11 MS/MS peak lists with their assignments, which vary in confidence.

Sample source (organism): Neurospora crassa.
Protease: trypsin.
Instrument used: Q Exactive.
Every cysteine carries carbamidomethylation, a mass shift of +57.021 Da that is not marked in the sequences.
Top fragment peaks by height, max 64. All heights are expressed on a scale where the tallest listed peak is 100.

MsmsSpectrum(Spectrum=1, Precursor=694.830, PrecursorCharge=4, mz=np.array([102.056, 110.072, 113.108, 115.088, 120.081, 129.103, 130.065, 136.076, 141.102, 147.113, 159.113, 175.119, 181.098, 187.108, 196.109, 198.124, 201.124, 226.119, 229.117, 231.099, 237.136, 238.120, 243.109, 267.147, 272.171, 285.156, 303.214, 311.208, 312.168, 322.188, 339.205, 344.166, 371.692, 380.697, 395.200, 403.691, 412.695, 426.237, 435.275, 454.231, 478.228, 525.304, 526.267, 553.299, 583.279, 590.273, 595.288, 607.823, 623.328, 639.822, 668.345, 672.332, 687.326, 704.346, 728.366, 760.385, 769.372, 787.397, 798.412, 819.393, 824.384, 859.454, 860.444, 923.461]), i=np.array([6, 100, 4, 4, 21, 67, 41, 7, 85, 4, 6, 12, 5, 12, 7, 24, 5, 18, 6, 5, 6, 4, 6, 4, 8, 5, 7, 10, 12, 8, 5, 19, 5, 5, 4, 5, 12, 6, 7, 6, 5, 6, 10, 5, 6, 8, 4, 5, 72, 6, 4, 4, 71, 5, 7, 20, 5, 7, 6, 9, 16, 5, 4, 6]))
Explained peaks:
102.056 Imm-E
110.072 Imm-H
159.113 a2
175.119 y1
187.108 b2
243.109 int. NGA
272.171 y2
285.156 int. LNG
312.168 y6-CH4SO^2
344.166 y6^2
380.697 y7-CH4SO^2
412.695 y7^2
526.267 y10^2
583.279 y11^2
590.273 y5
595.288 b5
607.823 y12-CH4SO^2
623.328 y6-CH4SO
639.822 y12^2
687.326 y6
704.346 y13^2
760.385 y7-CH4SO
819.393 y15^2
824.384 y7
859.454 y8-CH4SO
923.461 y8
Peptide: VSS(ph)KIDVSDKTEELNGAVHPGM(ox)NPR, probability 60%; alternatively VSSKIDVS(ph)DKTEELNGAVHPGM(ox)NPR, probability 30%; alternatively VS(ph)SKIDVSDKTEELNGAVHPGM(ox)NPR, probability 5%
The doubt is over which residue is modified.

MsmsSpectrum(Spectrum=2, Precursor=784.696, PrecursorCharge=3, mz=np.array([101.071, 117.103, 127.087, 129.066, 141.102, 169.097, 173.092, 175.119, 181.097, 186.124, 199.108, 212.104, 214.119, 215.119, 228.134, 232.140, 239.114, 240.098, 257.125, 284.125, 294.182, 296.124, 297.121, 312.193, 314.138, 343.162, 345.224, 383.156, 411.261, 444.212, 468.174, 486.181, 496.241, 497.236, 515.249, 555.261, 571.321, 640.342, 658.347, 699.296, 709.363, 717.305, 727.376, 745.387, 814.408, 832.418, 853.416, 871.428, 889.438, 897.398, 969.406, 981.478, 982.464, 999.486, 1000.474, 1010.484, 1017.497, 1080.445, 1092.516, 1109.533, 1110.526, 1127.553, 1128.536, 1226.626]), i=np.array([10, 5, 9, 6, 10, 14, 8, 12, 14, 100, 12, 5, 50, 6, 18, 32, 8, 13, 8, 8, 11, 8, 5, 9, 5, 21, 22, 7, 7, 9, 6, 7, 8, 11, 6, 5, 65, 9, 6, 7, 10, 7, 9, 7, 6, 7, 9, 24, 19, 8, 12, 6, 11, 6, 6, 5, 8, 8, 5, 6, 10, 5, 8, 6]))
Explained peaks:
101.071 Imm-Q
173.092 int. TA
175.119 y1
186.124 a2
214.119 b2
228.134 int. VQ
232.140 y2
257.125 int. QQ
343.162 b3
345.224 y3
444.212 b4
497.236 b5-H2O
515.249 b5
571.321 y5
640.342 y6-H2O
658.347 y6
699.296 b7-H2O
717.305 b7
727.376 y7-H2O
745.387 y7
814.408 y8-H2O
832.418 y8
871.428 y9-H2O
889.438 y9
897.398 b9-H3PO4
999.486 y10-H2O
1000.474 y10-NH3
1010.484 b10-H3PO4
1017.497 y10
1127.553 y11-H2O
1128.536 y11-NH3
Peptide: NVETASDPT(ph)IVQQGSSSPELGR, probability 75%; alternatively NVETAS(ph)DPTIVQQGSSSPELGR, probability 20%
The doubt is over which residue is modified.

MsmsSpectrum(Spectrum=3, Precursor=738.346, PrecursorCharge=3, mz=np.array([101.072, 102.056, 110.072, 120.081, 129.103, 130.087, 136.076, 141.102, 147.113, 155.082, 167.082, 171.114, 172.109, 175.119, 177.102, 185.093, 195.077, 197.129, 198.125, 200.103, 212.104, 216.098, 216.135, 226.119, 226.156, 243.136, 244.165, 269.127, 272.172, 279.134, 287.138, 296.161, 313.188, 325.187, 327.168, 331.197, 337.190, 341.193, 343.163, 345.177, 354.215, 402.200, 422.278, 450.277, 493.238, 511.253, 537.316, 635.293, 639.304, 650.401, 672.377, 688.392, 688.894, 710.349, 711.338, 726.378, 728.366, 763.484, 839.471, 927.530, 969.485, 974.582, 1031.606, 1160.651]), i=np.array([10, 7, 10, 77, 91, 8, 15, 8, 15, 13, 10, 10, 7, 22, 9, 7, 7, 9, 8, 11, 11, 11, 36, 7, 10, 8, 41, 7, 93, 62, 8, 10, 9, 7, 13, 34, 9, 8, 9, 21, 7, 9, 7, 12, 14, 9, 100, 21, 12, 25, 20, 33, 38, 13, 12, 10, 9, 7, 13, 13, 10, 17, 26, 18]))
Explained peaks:
101.072 a1
102.056 Imm-E
120.081 Imm-F
129.103 y1-H2O
130.087 y1-NH3
147.113 y1
172.109 a2
200.103 b2
216.098 int. TGG
226.156 y2-H2O
244.165 y2
269.127 int. SQA-H2O
287.138 int. SQA
296.161 b3-NH3
313.188 b3
331.197 y3
511.253 b5-H2O
639.304 b6-H2O
672.377 y6
710.349 b7-H2O
711.338 b7-NH3
728.366 b7
969.485 y10-H3PO4
Peptide: QALESQALGFTGGNS(ph)PMLSPK, probability 80%; alternatively QALESQALGFT(ph)GGNSPMLSPK, probability 10%
The doubt is over which residue is modified.

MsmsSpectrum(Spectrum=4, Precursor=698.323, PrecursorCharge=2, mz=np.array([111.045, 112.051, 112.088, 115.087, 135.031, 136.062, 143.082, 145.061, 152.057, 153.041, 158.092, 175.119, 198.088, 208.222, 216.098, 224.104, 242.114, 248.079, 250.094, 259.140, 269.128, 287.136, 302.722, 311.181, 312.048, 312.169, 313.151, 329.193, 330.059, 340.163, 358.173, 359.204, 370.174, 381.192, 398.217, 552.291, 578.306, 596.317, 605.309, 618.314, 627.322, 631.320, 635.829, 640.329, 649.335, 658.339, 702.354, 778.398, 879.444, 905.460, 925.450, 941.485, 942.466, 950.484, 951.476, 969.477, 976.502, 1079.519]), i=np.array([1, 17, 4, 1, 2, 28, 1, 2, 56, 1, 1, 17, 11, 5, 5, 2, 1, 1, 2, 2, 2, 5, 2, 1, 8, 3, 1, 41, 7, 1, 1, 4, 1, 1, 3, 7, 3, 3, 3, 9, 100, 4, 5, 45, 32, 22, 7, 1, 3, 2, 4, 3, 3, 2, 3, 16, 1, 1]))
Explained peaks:
112.088 Imm-R-NH3
145.061 b2
158.092 y1-NH3
175.119 y1
198.088 b3-H2O
216.098 b3
259.140 a4
269.128 b4-H2O
287.136 b4
311.181 y3-H2O
312.169 y3-NH3
329.193 y3
340.163 b5-H2O
358.173 b5
398.217 y4-H3PO4
596.317 y6-H3PO4
649.335 prec-H3PO4^2
702.354 b8
969.477 b11-H3PO4
Peptide: GSAAATSRPTS(ph)PGR, probability 98%
PTMs: phosphorylation on S11
Calculated monoisotopic mass: 1394.6304 Da
Cleavages seen: 7 of 13

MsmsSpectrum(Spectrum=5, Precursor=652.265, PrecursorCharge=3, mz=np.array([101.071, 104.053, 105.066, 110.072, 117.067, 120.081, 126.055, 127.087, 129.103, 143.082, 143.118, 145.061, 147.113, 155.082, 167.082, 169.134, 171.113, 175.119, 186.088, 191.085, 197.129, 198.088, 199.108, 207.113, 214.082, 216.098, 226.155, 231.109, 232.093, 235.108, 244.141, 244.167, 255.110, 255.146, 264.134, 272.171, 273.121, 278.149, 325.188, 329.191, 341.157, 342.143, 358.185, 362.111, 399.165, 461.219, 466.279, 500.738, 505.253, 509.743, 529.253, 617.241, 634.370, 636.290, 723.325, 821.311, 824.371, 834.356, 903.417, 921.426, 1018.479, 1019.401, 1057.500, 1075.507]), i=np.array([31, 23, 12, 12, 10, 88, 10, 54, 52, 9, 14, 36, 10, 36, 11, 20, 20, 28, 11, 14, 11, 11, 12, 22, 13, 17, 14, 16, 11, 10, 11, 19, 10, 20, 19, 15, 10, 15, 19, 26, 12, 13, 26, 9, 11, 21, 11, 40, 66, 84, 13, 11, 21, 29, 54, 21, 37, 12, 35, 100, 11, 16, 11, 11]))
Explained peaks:
101.071 Imm-Q
104.053 Imm-M
117.067 a2
120.081 Imm-F
127.087 int. GP-CO
145.061 b2
155.082 int. GP
171.113 int. PT-CO
175.119 y1
186.088 int. QG
198.088 int. SQ-H2O
199.108 int. PT
207.113 int. SF-CO
214.082 b3-H2O
216.098 int. SQ
232.093 b3
235.108 int. SF
244.141 y2-H3PO4
255.110 int. GSQ-H2O
273.121 int. GSQ
342.143 b4-H2O
358.185 y3-H3PO4
399.165 b5-H2O
461.219 y8-H3PO4^2
505.253 y4-H3PO4
509.743 y9-H3PO4^2
617.241 b7-H2O
636.290 y5-H3PO4
723.325 y6-H3PO4
824.371 y7-H3PO4
921.426 y8-H3PO4
1018.479 y9-H3PO4
1019.401 y8
1075.507 y10-H3PO4
Peptide: SGSQGMSFGPPTSMFNS(ph)R, probability 99%
PTMs: phosphorylation on S17
Calculated monoisotopic mass: 1953.7750 Da
Cleavages seen: 4 of 17

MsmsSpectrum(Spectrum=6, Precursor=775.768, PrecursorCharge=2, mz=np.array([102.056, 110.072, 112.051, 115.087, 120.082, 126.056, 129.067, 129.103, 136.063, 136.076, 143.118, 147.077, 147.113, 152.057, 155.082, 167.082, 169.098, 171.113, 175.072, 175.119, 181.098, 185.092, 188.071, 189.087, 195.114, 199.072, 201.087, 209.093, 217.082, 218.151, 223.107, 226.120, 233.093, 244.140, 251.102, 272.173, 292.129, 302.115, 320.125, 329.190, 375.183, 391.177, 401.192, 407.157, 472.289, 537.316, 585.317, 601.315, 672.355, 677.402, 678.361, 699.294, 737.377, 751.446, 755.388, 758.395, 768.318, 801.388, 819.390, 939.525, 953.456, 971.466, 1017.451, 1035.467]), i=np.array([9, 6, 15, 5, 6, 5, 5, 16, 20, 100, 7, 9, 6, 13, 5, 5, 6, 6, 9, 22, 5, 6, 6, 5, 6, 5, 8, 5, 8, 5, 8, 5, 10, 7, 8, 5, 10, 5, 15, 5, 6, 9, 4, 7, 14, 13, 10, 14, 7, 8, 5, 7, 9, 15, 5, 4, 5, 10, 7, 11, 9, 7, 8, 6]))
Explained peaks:
102.056 Imm-E
136.076 Imm-Y
147.077 a2
175.072 b2
175.119 y1
244.140 y2-H3PO4
320.125 b3-H2O
391.177 y3-H3PO4
407.157 b4-H2O
601.315 y5-H3PO4
699.294 y5
768.318 y6-H3PO4
Peptide: SSYSEMS(ph)PLM(ox)S(ph)R, probability 35%; alternatively SSYS(ph)EMSPLM(ox)S(ph)R, probability 20%; alternatively SSYS(ph)EM(ox)SPLMS(ph)R, probability 15%; alternatively S(ph)SYSEMSPLM(ox)S(ph)R, probability 15%
The doubt is over which residue is modified.

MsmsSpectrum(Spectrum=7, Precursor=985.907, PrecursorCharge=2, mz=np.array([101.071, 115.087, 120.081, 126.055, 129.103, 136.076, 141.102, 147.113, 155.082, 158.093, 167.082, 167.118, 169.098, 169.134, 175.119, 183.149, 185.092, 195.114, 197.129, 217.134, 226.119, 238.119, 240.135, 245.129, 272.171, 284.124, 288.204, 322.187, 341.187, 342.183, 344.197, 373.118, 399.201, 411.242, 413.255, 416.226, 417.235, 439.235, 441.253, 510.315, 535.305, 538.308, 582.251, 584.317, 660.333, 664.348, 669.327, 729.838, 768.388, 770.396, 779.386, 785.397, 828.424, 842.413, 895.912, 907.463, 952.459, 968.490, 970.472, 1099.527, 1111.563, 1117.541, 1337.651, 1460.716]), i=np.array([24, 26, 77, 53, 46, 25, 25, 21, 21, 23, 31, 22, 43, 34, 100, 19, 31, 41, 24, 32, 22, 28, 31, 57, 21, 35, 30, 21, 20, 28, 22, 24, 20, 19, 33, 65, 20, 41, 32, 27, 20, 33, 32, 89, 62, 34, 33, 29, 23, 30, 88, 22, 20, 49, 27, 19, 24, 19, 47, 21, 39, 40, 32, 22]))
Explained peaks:
120.081 Imm-F
158.093 y1-NH3
175.119 y1
284.124 int. PEG
322.187 y2
535.305 y4
660.333 y11-H2O^2
664.348 y5
669.327 y11^2
907.463 y7
1111.563 y9
1337.651 y11
Peptide: MT(ph)M(ox)SSPEGFKDENVFR, probability 30%; alternatively MTM(ox)SS(ph)PEGFKDENVFR, probability 25%; alternatively MTM(ox)S(ph)SPEGFKDENVFR, probability 25%; alternatively M(ox)TMS(ph)SPEGFKDENVFR, probability 5%
The doubt is over which residue is modified.

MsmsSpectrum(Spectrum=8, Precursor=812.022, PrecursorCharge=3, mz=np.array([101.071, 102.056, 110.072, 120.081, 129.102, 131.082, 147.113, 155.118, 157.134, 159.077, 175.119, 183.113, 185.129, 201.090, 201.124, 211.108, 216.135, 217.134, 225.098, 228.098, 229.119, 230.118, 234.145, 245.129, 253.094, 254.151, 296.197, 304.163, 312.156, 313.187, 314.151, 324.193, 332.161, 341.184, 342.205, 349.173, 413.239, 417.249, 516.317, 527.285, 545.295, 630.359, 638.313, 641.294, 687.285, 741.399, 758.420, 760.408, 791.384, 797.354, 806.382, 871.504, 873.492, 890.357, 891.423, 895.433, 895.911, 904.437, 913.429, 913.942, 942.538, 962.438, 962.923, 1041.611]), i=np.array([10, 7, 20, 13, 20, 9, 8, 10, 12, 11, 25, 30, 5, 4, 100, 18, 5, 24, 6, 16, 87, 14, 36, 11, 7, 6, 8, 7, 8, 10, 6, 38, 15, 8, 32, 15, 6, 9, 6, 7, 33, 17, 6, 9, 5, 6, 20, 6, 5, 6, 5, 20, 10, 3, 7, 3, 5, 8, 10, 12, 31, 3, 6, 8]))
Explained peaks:
102.056 a1
110.072 Imm-H
120.081 Imm-F
129.102 y1-H2O
147.113 y1
157.134 int. LA-CO
185.129 int. LA
201.124 a2
211.108 b2-H2O
216.135 y2-H2O
217.134 int. PF-CO
225.098 int. SH
229.119 b2
234.145 y2
245.129 int. PF
312.156 int. PVD
314.151 int. PFS-H2O
324.193 b3-H2O
332.161 int. PFS
342.205 b3
349.173 y3
413.239 b4
527.285 y5-H2O
545.295 y5
962.438 y17-H3PO4^2
Peptide: EVLAPFSMSHT(ph)NGRTT(ph)PVDSK, probability 20%; alternatively EVLAPFSMSHTNGRT(ph)T(ph)PVDSK, probability 20%; alternatively EVLAPFSMS(ph)HTNGRTT(ph)PVDSK, probability 15%; alternatively EVLAPFS(ph)MSHTNGRTT(ph)PVDSK, probability 5%
The doubt is over which residue is modified.

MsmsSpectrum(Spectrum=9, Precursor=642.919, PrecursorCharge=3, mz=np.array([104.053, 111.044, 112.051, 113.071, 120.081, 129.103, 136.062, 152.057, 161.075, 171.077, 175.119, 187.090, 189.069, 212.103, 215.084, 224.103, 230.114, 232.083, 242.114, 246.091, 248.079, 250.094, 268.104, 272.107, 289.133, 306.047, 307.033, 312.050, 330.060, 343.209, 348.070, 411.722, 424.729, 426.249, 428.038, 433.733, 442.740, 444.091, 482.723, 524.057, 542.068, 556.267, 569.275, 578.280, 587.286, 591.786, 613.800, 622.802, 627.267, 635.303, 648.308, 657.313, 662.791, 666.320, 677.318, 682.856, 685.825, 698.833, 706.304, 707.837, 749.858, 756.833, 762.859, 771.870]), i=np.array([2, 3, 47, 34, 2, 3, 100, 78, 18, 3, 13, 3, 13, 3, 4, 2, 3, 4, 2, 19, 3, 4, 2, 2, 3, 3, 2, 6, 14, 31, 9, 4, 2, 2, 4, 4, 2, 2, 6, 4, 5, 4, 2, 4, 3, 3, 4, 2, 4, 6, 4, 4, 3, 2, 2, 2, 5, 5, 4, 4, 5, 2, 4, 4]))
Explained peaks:
104.053 Imm-M
161.075 a2
175.119 y1
189.069 b2
212.103 int. GAT-H2O
230.114 int. GAT
246.091 b3
343.209 y3
426.249 y4-H3PO4
482.723 y9-H3PO4^2
627.267 y12-H3PO4^2
662.791 y13-H3PO4^2
706.304 y14-H3PO4^2
756.833 y15-H3PO4^2
Peptide: GMGATSASSDGS(ph)GRTT(ph)PAR, probability 20%; alternatively GMGATS(ph)ASSDGSGRTT(ph)PAR, probability 15%; alternatively GMGATSAS(ph)SDGSGRTT(ph)PAR, probability 15%; alternatively GMGAT(ph)SASSDGSGRTT(ph)PAR, probability 10%
The doubt is over which residue is modified.

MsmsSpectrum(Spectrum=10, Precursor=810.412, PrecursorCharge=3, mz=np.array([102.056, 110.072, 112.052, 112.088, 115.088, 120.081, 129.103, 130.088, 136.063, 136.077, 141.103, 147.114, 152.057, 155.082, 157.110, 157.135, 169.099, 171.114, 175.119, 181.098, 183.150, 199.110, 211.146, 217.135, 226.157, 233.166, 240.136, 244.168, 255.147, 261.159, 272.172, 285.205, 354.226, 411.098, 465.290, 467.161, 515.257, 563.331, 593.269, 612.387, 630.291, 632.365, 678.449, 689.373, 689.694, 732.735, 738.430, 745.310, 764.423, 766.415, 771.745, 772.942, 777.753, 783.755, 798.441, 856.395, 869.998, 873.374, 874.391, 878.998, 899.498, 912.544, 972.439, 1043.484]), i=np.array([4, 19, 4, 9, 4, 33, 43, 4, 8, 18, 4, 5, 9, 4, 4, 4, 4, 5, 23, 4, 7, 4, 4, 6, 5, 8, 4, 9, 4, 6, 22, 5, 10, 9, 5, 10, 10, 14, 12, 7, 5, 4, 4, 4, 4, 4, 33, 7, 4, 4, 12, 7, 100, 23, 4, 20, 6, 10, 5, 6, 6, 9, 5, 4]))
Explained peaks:
102.056 Imm-E
112.088 Imm-R-NH3
136.077 Imm-Y
155.082 int. PG
157.110 y1-H2O
175.119 y1
183.150 int. PI-CO
211.146 int. PI
226.157 int. KP
255.147 y2-NH3
272.172 y2
465.290 y8^2
563.331 y5
593.269 b5
738.430 y13^2
772.942 y14-H3PO4^2
777.753 prec-H3PO4^3
856.395 b8-H3PO4
869.998 y16-H3PO4^2
912.544 y8-NH3
Peptide: YGSERPPS(ph)PGYTKPIRPPPPR, probability 90%
PTMs: phosphorylation on S8
Calculated monoisotopic mass: 2428.2053 Da
Cleavages seen: 6 of 20

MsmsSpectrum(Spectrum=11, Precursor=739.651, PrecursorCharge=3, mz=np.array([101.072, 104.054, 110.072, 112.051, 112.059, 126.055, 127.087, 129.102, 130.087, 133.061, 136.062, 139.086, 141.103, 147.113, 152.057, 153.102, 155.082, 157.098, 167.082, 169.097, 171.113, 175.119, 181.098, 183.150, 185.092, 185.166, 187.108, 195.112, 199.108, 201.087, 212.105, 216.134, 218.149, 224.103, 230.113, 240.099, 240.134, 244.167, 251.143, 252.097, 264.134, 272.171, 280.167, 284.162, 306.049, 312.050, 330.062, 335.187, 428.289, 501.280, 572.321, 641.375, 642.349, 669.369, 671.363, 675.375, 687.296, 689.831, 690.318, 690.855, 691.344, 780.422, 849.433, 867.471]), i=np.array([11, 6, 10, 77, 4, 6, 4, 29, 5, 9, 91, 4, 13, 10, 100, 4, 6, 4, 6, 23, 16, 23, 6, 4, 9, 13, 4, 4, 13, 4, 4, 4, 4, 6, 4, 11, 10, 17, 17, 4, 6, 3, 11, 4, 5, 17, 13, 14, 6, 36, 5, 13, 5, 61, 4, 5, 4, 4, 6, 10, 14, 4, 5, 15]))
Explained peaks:
175.119 y1
251.143 y5^2
335.187 y7^2
501.280 y5
572.321 y6
669.369 y7
867.471 y9
Peptide: TSS(ph)PLSKTDS(ph)DAPTPAPAASR, probability 25%; alternatively TSS(ph)PLS(ph)KTDSDAPTPAPAASR, probability 10%; alternatively TS(ph)S(ph)PLSKTDSDAPTPAPAASR, probability 10%; alternatively TSS(ph)PLSKT(ph)DSDAPTPAPAASR, probability 10%
The doubt is over which residue is modified.